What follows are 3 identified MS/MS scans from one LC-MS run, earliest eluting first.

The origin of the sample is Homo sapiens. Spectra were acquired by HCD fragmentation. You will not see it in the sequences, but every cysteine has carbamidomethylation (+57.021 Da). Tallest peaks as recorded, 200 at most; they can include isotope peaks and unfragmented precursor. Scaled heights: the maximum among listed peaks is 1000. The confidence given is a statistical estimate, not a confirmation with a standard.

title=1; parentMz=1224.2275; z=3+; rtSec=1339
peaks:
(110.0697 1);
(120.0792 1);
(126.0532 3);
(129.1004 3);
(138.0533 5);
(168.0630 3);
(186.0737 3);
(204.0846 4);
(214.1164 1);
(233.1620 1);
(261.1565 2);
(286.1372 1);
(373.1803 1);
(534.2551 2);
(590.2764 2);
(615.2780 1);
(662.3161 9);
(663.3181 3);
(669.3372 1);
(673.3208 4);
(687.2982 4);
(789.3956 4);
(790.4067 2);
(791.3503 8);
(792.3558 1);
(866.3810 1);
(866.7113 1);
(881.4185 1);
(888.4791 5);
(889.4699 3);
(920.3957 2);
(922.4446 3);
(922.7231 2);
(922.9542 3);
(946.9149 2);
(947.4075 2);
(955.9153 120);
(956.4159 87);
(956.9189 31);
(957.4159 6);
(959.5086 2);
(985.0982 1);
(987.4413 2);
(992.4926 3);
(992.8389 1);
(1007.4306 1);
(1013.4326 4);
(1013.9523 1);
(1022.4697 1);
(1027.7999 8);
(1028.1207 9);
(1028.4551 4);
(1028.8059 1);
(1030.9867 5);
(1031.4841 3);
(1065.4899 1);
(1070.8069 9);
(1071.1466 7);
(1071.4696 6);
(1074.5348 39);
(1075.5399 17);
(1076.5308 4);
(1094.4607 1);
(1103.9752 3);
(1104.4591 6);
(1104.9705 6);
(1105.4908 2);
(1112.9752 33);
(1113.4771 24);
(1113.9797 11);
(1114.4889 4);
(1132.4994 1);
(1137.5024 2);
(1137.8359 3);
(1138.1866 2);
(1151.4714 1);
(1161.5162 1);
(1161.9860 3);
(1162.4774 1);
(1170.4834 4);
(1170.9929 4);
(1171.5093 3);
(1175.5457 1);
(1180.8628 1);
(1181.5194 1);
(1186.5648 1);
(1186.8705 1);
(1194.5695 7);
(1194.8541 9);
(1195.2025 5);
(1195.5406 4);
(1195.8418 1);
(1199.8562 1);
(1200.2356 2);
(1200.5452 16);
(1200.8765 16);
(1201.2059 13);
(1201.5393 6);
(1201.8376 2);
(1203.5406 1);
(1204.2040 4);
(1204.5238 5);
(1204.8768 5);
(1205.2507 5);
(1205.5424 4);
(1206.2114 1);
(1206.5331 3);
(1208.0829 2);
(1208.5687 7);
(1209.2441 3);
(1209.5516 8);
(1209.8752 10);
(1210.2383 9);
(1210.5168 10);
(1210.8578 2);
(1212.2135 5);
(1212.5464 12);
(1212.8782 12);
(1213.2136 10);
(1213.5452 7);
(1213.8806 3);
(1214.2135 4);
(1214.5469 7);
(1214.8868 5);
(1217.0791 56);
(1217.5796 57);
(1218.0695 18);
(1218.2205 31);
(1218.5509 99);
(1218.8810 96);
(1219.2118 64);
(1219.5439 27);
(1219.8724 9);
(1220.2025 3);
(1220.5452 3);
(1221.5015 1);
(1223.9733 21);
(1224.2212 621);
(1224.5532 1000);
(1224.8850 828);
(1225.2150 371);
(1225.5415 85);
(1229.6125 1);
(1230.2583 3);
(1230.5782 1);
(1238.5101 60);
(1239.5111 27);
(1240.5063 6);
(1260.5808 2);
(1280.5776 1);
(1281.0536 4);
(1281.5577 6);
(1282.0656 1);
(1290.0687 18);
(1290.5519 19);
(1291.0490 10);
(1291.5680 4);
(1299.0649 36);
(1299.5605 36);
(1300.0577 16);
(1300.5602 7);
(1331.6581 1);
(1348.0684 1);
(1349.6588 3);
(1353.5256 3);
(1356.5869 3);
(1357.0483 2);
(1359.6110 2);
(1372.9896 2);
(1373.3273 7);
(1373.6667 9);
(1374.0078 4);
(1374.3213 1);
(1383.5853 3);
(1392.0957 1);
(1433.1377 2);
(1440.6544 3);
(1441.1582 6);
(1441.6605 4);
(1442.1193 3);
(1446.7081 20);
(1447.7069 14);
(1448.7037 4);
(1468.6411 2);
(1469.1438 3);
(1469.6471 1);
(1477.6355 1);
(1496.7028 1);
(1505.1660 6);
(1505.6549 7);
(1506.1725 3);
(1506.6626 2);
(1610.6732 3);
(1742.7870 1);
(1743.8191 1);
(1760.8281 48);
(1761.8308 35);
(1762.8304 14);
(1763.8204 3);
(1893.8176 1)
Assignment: LFAEEKAVADTRDQADGSRASVDSGSSEEQGGSSRA, probable
Labelled peaks: 1224.5532 (parent^3 isotope), 1224.8850 (parent^3 2nd isotope), 1224.2212 (parent^3), 1225.2150 (parent^3 3rd isotope), 955.9153 (y20^2), 1218.5509 (parent-NH3^3), 1218.8810 (parent-NH3^3 isotope), 956.4159 (y20^2 isotope), 1219.2118 (parent-NH3^3 2nd isotope), 1238.5101 (y13), 1217.5796 (b23^2 isotope), 1217.0791 (b23^2), 1760.8281 (b16), 1074.5348 (b10), 1299.5605 (y26^2 isotope), 1299.0649 (y26^2), 1761.8308 (b16 isotope), 1112.9752 (y23^2), 1218.2205 (parent-H2O^3), 956.9189 (y20^2 2nd isotope), 1219.5439 (parent-NH3^3 3rd isotope), 1239.5111 (y13 isotope), 1113.4771 (y23^2 isotope), 1446.7081 (b13), 1290.5519 (y26-NH3^2), 1290.0687 (y26-H2O^2), 1075.5399 (b10 isotope), 1300.0577 (y26^2 2nd isotope), 1447.7069 (b13 isotope), 1762.8304 (b16 2nd isotope), 1113.9797 (y23^2 2nd isotope), 1291.0490 (y26-NH3^2 isotope), 662.3161 (y7), 791.3503 (y8), 1505.6549 (b29^2 isotope), 1300.5602 (y26^2 3rd isotope), 1208.5687 (b23-NH3^2), 957.4159 (y20^2 3rd isotope), 1505.1660 (b29^2), 1240.5063 (y13 2nd isotope), 1104.4591 (y23-NH3^2), 1104.9705 (y23-NH3^2 isotope), 1441.1582 (b28^2 isotope), 888.4791 (b8), 1030.9867 (b19^2), 1441.6605 (b28^2 2nd isotope), 789.3956 (b7), 1114.4889 (y23^2 3rd isotope), 1170.9929 (y24^2 isotope), 1448.7037 (b13 2nd isotope), 1013.4326 (y21^2), 1170.4834 (y24^2), 1137.8359 (y34^3 isotope), 1440.6544 (b28^2), 663.3181 (y7 isotope), 1469.1438 (y30-NH3^2 isotope), 1763.8204 (b16 3rd isotope), 1161.9860 (y24-NH3^2), 1353.5256 (y14), 1103.9752 (y23-H2O^2), 1383.5853 (y28-NH3^2), 1356.5869 (y27^2), 1031.4841 (b19^2 isotope), 1610.6732 (y17), 920.3957 (y9), 1468.6411 (y30-NH3^2), 959.5086 (b9), 1208.0829 (b23-H2O^2), 946.9149 (y20-H2O^2), 590.2764 (b5), 1260.5808 (b24^2), 1433.1377 (y29-NH3^2), 261.1565 (b2), 1137.5024 (y34^3), 534.2551 (y6), 233.1620 (a2), 1331.6581 (b12), 120.0792 (immonium F), 1151.4714 (y12), 1162.4774 (y24-NH3^2 isotope), 373.1803 (DTR internal), 1221.5015 (y13-NH3), 1469.6471 (y30-NH3^2 2nd isotope), 1022.4697 (b19-NH3^2), 1348.0684 (y27-NH3^2), 1007.4306 (y10), 1743.8191 (b16-NH3), 1392.0957 (y28^2), 286.1372 (VAD internal), 792.3558 (y8 isotope), 1893.8176 (y20-NH3), 1094.4607 (y11), 1742.7870 (b16-H2O), 1280.5776 (b25-NH3^2)

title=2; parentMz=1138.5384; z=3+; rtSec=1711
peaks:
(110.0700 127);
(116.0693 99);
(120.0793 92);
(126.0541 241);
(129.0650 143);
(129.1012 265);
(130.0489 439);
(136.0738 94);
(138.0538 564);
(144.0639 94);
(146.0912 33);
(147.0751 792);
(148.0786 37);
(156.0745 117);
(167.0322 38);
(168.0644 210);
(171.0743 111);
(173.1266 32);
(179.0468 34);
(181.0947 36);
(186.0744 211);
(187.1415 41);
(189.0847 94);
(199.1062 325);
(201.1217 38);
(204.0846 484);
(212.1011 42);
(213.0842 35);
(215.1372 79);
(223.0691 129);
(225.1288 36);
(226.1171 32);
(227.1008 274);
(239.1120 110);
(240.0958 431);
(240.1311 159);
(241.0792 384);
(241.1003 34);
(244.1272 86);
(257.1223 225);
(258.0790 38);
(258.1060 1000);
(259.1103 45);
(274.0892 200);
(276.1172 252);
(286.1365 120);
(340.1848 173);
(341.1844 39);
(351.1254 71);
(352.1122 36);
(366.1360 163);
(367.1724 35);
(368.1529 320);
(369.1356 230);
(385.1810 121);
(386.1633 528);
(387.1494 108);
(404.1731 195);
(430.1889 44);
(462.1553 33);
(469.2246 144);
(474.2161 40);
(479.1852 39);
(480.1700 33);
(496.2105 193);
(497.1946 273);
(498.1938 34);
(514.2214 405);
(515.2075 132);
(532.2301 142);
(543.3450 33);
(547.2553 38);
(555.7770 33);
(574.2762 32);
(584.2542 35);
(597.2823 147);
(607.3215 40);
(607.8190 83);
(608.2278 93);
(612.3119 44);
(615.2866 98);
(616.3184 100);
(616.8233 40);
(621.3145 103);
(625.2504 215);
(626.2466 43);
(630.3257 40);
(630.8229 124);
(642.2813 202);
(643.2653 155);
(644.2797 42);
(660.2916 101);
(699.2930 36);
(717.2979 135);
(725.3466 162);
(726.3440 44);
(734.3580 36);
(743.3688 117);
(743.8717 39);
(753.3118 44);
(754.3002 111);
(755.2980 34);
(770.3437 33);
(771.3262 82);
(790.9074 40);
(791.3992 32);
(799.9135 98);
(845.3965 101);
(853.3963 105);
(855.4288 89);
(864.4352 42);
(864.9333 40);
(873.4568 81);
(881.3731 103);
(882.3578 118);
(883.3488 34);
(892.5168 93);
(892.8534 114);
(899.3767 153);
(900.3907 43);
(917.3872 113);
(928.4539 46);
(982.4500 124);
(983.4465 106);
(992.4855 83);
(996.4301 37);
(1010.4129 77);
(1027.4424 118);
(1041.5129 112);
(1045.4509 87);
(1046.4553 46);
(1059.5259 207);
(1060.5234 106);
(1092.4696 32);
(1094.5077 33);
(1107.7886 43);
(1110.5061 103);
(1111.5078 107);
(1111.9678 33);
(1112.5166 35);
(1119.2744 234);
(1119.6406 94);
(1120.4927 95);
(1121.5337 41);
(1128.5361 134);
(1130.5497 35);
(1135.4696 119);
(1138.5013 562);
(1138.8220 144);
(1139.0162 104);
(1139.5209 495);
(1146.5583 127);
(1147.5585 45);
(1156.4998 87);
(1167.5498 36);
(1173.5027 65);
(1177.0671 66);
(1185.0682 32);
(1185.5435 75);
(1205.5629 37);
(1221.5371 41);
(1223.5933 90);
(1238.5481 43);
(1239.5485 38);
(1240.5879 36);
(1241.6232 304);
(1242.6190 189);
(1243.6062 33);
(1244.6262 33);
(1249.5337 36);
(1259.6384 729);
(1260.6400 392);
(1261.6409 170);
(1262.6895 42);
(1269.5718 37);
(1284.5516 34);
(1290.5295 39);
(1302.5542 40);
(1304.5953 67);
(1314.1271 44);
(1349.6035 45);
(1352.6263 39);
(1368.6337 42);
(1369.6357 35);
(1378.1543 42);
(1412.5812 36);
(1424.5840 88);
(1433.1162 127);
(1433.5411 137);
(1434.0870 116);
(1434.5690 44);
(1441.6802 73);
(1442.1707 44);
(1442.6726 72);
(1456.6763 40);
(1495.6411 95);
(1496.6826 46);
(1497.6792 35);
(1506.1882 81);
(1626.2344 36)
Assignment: EKESQDKTLSLPELEQQQEQQQEQQQEQ, secure
Labelled peaks: 258.1060 (y2-H2O), 147.0751 (y1), 1259.6384 (b11), 386.1633 (y3-H2O), 130.0489 (y1-NH3), 514.2214 (y4-H2O), 1260.6400 (b11 isotope), 199.1062 (PE-CO internal), 1241.6232 (b11-H2O), 227.1008 (PE internal), 276.1172 (y2), 257.1223 (QQ internal), 1059.5259 (b9), 642.2813 (y5-H2O), 404.1731 (y3), 1242.6190 (b11-H2O isotope), 340.1848 (LPE internal), 1261.6409 (b11 2nd isotope), 725.3466 (PELEQQ internal), 240.1311 (b2-H2O), 643.2653 (y5-NH3), 899.3767 (y7-H2O), 597.2823 (PELEQ internal), 469.2246 (PELE internal), 129.0650 (y1-H2O), 532.2301 (y4), 717.2979 (b6), 1128.5361 (b10-H2O), 515.2075 (y4-NH3), 1146.5583 (b10), 385.1810 (QQQ internal), 1027.4424 (y8-H2O), 743.3688 (b13^2), 917.3872 (y7), 1041.5129 (b9-H2O), 387.1494 (y3-NH3), 1060.5234 (b9 isotope), 621.3145 (b11-H2O^2), 660.2916 (y5), 845.3965 (b7), 799.9135 (b14^2), 855.4288 (b15-H2O^2), 1045.4509 (y8), 244.1272 (DK internal), 992.4855 (b17^2), 771.3262 (y6-H2O), 215.1372 (TL internal), 1441.6802 (b24^2), 1442.6726 (b24^2 2nd isotope), 1304.5953 (b22-NH3^2), 1173.5027 (y9), 928.4539 (b16^2), 1496.6826 (b25-H2O^2), 1046.4553 (y8 isotope), 1147.5585 (b10 isotope), 259.1103 (y2-H2O isotope), 726.3440 (PELEQQ internal isotope), 1442.1707 (b24^2 isotope), 864.4352 (b15^2), 1368.6337 (b23-H2O^2), 187.1415 (TL-CO internal), 864.9333 (b15^2 isotope), 474.2161 (b4), 790.9074 (b14-H2O^2), 1302.5542 (y10), 630.3257 (b11^2), 743.8717 (b13^2 isotope), 341.1844 (LPE internal isotope), 201.1217 (LS internal), 148.0786 (y1 isotope), 1240.5879 (b21-NH3^2), 734.3580 (b13-H2O^2), 699.2930 (b6-H2O), 1412.5812 (y11-H2O), 584.2542 (b5-H2O), 1284.5516 (y10-H2O), 791.3992 (b14-NH3^2), 173.1266 (LS-CO internal), 1185.0682 (b20^2)

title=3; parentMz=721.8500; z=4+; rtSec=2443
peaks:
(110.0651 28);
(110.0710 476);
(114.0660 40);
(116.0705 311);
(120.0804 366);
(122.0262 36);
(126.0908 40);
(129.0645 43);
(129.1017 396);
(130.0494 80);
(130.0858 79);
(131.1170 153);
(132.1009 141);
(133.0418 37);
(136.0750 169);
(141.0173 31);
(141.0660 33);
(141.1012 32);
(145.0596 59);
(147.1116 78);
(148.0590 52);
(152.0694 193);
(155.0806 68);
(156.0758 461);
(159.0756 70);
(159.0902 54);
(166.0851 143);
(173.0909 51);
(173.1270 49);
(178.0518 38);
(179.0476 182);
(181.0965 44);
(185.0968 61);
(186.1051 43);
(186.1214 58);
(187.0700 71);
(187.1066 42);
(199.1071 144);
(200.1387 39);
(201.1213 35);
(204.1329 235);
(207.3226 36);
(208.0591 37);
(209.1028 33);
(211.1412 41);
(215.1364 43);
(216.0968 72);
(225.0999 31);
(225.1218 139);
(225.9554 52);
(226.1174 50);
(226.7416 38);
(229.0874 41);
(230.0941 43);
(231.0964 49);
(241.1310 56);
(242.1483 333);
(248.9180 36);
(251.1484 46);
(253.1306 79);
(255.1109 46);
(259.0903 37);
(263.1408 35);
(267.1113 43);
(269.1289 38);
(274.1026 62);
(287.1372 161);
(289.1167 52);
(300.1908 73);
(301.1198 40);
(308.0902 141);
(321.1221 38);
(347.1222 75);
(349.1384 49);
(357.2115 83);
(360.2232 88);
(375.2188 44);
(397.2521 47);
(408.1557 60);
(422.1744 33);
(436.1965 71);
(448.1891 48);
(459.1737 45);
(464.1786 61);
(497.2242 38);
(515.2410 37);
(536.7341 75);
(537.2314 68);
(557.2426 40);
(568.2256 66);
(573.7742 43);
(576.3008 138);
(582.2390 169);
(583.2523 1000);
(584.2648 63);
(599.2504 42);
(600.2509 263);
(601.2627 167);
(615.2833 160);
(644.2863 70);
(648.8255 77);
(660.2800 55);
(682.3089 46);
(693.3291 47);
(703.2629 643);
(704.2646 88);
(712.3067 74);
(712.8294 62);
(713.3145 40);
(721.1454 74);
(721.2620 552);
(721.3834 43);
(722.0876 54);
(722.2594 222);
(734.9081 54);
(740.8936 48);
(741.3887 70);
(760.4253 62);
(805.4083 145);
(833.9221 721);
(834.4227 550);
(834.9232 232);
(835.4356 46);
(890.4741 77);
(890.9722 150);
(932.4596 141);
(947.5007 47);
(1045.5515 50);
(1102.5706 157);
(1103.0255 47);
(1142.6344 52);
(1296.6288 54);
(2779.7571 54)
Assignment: LQSGEESTGTN[Deamidated]IGEALGHGLGDALSEGVGK, probable; or LQSGEESTGTNIGEALGHGLGDALSEGVGK as its M+1 isotope, outside chance
Labelled peaks (best match): 833.9221 (y18^2), 834.4227 (y18^2 isotope), 110.0710 (immonium H), 129.1017 (y1-H2O), 242.1483 (b2), 204.1329 (y2), 834.9232 (y18^2 2nd isotope), 1102.5706 (y12), 890.9722 (y19^2 isotope), 805.4083 (y17^2), 932.4596 (y10), 225.1218 (b2-NH3), 576.3008 (y6), 360.2232 (y4), 130.0858 (y1-NH3), 147.1116 (y1), 648.8255 (y14^2), 890.4741 (y19^2), 741.3887 (y16^2 isotope), 644.2863 (b6), 274.1026 (SGE internal), 760.4253 (y8), 186.1214 (y2-H2O), 1296.6288 (y14), 1045.5515 (y11), 740.8936 (y16^2), 497.2242 (b5-H2O), 515.2410 (b5)